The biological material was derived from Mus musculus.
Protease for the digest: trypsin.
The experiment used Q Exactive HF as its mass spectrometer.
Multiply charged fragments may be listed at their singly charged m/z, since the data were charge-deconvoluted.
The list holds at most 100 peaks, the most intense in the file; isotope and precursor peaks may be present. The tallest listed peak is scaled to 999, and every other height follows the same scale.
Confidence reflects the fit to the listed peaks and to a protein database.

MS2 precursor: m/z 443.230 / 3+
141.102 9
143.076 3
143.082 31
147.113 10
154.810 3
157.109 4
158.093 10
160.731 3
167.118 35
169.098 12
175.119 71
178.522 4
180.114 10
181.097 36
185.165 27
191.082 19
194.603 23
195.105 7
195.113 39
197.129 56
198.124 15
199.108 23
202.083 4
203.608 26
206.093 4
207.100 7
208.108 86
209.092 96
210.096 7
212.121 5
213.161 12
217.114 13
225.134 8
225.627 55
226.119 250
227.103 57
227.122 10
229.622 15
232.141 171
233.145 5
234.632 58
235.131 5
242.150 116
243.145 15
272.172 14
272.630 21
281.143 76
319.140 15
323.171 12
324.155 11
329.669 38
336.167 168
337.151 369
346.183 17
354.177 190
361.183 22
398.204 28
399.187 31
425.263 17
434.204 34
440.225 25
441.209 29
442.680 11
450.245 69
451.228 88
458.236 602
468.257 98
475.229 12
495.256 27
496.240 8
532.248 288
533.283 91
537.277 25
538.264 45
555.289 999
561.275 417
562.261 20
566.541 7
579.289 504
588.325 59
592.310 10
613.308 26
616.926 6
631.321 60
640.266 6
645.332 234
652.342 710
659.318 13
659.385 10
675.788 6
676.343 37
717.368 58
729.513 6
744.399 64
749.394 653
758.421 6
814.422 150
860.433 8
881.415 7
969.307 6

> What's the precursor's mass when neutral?
The calculation (m/z − 1.00728) × 3 returns 1326.668 Da.

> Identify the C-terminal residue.
R, arginine.

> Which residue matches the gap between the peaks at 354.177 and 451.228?
Measured gap 97.051 versus residue mass 97.053: a match to proline (P).

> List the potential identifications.
#1 QPQPQPPPPEGR [very strong, 99%]

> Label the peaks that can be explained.
y1 175.119; y2 232.141; y3 361.183; y3^2+ 181.097; y4 458.236; y4^2+ 229.622; y5 555.289; y6 652.342; y7 749.394; b2 226.119; b3 354.177; b4 451.228; b5 579.289; b6 676.343; y1-H2O 157.109; y1-NH3 158.093; y4-H2O 440.225; y4-NH3 441.209; y5-H2O 537.277; y5-NH3 538.264; y8-NH3 860.433; b2-H2O 208.108; b2-NH3 209.092; b3-H2O 336.167; b3-NH3 337.151; b4-NH3 434.204; b5-H2O 561.275; b5-NH3 562.261; b6-NH3 659.318; a2 198.124; internal PP-CO 167.118; internal PP 195.113; internal PE-CO 199.108; internal PE 227.103; internal PQP 323.171; internal PPE 324.155; internal PQPQPP 645.332; b2-NH3 iso1 210.096; b2 iso1 227.122; y2 iso1 233.145

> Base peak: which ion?
The ion observed at m/z 555.289 is y5. It represents the last 5 residues (PPEGR), charge 1+.

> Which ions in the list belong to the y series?
y1, y2, y3, y4, y5, y6 and y7.